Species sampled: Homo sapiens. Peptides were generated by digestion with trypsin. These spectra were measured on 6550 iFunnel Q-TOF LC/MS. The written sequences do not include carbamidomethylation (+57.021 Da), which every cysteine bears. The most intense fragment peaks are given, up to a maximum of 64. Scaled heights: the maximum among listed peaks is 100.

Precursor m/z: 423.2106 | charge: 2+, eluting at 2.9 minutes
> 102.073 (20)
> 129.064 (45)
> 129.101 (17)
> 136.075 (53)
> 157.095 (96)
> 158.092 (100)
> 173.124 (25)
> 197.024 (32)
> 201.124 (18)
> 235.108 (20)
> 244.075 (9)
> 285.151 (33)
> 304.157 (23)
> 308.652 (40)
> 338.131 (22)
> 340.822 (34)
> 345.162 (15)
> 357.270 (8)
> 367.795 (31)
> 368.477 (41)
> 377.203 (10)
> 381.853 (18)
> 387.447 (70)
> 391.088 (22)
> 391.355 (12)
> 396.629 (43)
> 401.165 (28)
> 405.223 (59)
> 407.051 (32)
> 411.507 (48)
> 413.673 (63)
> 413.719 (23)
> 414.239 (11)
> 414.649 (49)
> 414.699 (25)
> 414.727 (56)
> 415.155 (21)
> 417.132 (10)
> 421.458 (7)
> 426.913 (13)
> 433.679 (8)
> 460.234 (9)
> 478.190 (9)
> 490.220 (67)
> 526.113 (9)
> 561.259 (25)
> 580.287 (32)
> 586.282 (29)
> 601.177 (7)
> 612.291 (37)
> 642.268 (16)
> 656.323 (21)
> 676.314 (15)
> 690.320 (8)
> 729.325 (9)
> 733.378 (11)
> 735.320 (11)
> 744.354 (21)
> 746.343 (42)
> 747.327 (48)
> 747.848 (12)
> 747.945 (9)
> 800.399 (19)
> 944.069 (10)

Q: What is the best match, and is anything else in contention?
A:
1. VGQADAER (99%)

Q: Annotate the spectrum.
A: 304.157 is y_2, 490.220 is y_4, 561.259 is y_5, 345.162 is y_6^2+, 746.343 is y_7, 157.095 is b_2, 285.151 is b_3, 158.092 is y_1-NH3, 729.325 is y_7-NH3, 129.101 is a_2, 414.699 is parent-NH3^2+